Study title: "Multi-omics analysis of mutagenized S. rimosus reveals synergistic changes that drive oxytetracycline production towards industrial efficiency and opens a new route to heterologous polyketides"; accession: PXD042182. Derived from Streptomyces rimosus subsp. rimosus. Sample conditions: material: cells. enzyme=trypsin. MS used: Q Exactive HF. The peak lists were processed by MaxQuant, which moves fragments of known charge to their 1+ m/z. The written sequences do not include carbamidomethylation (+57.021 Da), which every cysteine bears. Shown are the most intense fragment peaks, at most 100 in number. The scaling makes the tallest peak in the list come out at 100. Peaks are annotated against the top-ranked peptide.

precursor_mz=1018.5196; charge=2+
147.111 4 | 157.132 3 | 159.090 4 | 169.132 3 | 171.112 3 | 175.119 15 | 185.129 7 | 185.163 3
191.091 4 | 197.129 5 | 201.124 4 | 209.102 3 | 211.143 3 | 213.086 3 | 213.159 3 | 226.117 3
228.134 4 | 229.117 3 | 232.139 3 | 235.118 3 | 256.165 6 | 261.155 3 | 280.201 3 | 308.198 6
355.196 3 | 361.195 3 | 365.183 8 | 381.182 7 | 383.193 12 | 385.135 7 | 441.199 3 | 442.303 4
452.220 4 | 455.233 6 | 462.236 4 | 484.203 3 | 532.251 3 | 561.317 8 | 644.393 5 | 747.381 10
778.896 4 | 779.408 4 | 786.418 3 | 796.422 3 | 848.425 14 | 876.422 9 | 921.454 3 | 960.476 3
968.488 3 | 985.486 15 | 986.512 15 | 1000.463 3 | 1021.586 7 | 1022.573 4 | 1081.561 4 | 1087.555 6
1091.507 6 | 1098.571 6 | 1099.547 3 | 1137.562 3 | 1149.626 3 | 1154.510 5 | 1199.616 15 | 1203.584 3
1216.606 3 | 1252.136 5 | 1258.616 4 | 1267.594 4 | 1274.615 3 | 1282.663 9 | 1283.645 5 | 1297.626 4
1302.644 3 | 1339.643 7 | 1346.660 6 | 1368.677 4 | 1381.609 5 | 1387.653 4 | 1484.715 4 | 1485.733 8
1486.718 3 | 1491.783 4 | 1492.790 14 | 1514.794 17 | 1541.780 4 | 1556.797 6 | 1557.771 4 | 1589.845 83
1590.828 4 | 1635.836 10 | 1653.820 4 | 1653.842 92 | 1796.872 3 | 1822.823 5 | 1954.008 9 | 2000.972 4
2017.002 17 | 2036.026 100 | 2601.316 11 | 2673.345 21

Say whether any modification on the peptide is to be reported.
Yes, the following: cyclisation to pyroglutamate on the N-terminus and oxidation on M8.

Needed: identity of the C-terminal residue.
Arginine, symbol R.

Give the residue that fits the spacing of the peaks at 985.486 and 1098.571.
Spacing 113.085 -> leucine or isoleucine (L/I), residue mass 113.084.

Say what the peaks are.
y1 +R 175.119 | y4 +WSI 561.317 | y6 +GE 747.381 | y7 +T 848.425 | y8 +H 985.486 | y9 +L 1098.571 | y10 +T 1199.616 | y13 +PLM(ox) 1556.797 | y13^2 778.896 | y14 +P 1653.842 | b4 383.193 | y11-CH4SO 1282.663 | y13-CH4SO 1492.790 | y14-CH4SO 1589.845 | y14-H2O 1635.836 | b4-H2O 365.183 | b5-H2O 462.236 | a2 197.129 | a4 355.196 | parent-CH4SO^2 986.512 | parent 2036.026 | internal PPL 308.198 | internal PPLM(ox) 455.233 | imm(W) 159.090

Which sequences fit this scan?
(pyro)-QIGTPPLM(ox)TLHTGEWSIR
Match confidence: 0.99

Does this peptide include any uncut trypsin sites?
No.

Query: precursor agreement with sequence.
The theoretical value, m/z 1018.5171, yields a relative error of +2.4 ppm.